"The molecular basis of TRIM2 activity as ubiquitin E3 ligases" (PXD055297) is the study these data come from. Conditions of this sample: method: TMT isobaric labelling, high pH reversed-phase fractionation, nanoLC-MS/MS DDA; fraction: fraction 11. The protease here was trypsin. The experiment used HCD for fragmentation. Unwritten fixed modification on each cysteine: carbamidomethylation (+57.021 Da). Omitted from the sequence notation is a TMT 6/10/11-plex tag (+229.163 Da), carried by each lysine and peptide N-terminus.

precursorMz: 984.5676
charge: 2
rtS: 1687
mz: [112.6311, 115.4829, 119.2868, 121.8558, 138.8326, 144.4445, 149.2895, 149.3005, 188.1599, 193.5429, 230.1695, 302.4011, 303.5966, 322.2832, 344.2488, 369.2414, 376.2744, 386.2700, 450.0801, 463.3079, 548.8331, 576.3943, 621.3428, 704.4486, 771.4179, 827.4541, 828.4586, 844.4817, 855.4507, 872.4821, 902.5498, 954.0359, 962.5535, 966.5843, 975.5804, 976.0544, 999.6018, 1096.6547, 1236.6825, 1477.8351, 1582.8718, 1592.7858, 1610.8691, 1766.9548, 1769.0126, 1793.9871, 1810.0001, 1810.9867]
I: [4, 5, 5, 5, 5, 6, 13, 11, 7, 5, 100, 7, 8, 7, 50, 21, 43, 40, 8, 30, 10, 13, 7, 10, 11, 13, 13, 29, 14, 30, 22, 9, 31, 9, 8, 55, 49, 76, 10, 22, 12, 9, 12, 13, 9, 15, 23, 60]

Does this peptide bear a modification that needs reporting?
No.

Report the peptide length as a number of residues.
Number of residues: 14.

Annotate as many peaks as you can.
{"cleaved tag": 230.17, "y(1)": 376.27, "b(1)": 386.27, "y(2)": 463.31, "y(8) 2+": 548.83, "y(3)": 576.39, "y(4)": 704.45, "a(6)": 844.48, "b(6)-NH3": 855.45, "b(6)": 872.48, "y(6)": 902.55, "precursor-NH3 2+": 976.05, "y(7)": 999.60, "y(8)": 1096.65, "y(13)": 1582.87}

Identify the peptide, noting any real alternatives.
RPSNSTPPPTQLSK [99%]

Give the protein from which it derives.
Serine/threonine-protein phosphatase 2A 56 kDa regulatory subunit delta isoform (PPP2R5D, Q14738, Homo sapiens), residues 58 to 71; the same sequence is also encoded elsewhere (other genes: 1).

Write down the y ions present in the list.
y1, y2, y3, y4, y6, y7, y8 and y13.

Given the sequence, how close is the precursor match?
Compared with the calculated m/z (984.5676), the error amounts to 0.0 ppm.

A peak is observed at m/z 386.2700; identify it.
m/z 386.2700 is labelled b(1), which refers to the first residue (R), charge 1+.